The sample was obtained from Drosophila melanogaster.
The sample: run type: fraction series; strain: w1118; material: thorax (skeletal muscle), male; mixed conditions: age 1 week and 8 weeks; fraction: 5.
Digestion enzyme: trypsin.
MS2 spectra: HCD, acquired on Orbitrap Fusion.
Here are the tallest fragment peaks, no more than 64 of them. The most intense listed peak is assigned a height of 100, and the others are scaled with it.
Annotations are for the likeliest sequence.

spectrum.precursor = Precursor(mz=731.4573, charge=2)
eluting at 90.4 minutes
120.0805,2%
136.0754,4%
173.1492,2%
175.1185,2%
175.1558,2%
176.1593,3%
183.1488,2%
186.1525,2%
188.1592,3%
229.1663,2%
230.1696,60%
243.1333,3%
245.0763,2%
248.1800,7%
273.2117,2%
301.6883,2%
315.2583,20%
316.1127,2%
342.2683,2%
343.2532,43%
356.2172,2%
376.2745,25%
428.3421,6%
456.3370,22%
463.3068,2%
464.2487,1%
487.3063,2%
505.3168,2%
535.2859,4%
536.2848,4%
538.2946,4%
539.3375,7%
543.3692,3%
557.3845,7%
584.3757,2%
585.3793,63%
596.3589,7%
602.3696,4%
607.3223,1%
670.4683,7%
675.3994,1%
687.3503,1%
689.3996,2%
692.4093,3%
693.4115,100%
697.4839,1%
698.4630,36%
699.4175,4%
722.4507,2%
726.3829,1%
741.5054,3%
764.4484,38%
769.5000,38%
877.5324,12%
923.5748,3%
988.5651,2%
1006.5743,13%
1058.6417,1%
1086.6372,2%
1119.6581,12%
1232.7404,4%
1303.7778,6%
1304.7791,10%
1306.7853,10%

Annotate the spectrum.
376.27,y1 +K[+229.1629]
539.34,y2 +Y
596.36,y3 +G
693.41,y4 +P
764.45,y5 +A
877.53,y6 +I
1006.57,y7 +E
1119.66,y8 +I
343.25,b1 +[+229.1629]-L
456.34,b2 +I
585.38,b3 +E
698.46,b4 +I
769.50,b5 +A
923.57,b7 +PG
1086.64,b8 +Y
675.40,y4-H2O
988.57,y7-H2O
315.26,a1
428.34,a2
557.38,a3
670.47,a4
741.51,a5
1058.64,a8
722.45,parent-H2O++
243.13,int(IE)
356.22,int(IEI)
136.08,Imm-Y
230.17,whole tag

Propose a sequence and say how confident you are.
1. [+229.1629]-LIEIAPGYK[+229.1629] [very strong, 99%]

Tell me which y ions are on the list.
y1, y2, y3, y4, y5, y6, y7 and y8.

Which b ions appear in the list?
b1, b2, b3, b4, b5, b7 and b8.